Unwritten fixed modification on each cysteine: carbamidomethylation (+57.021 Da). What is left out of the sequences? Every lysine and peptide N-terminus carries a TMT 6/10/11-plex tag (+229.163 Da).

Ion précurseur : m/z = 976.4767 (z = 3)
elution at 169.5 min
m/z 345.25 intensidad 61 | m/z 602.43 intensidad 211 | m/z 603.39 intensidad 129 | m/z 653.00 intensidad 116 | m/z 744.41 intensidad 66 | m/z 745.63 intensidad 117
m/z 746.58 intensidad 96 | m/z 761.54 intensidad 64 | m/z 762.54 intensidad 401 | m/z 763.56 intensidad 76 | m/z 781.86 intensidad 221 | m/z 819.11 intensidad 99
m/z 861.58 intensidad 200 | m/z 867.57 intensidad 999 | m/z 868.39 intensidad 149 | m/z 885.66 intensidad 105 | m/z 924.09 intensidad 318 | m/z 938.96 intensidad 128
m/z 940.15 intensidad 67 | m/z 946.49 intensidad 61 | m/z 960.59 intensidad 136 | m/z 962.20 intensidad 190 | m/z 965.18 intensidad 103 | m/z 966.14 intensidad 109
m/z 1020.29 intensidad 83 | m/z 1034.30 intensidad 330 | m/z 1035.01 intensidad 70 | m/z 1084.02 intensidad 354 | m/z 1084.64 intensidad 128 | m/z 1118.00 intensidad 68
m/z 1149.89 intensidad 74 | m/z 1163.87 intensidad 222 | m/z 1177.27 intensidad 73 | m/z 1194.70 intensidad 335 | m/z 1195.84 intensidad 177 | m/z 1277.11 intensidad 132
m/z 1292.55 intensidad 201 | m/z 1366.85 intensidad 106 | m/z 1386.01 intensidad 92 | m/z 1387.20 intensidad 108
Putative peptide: DSFRPSAGWAWAGDWFVCPEK (confidence 0.90)
Error: -6.3 ppm; Bonds covered: 7 of 20; Protein's organism: Mus musculus
Fragment assignments:
b1: 345.25
y3: 602.43
b10++: 653.00
y4-H2O: 744.41
y4: 762.54
y4 isotope: 763.56
b12++: 781.86
y5: 861.58
b14++: 867.57
b15++ or y14-H2O++: 960.59
b16++: 1034.30
b17++: 1084.02
b18++: 1163.87
y7: 1194.70
y7 isotope: 1195.84
y20++: 1292.55
y9: 1366.85

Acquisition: The material is from Mus musculus. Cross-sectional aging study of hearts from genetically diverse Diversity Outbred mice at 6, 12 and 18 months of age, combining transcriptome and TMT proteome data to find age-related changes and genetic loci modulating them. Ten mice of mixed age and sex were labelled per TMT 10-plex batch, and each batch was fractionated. Sample details: strain: Diversity Outbred; material: heart; mixed in run: 10 mice of ages 6, 12 and 18 months, both sexes. Protein cleavage by trypsin. Fragmentation: CID; instrument: Orbitrap Fusion. Fragment m/z values are accurate only to about 0.5.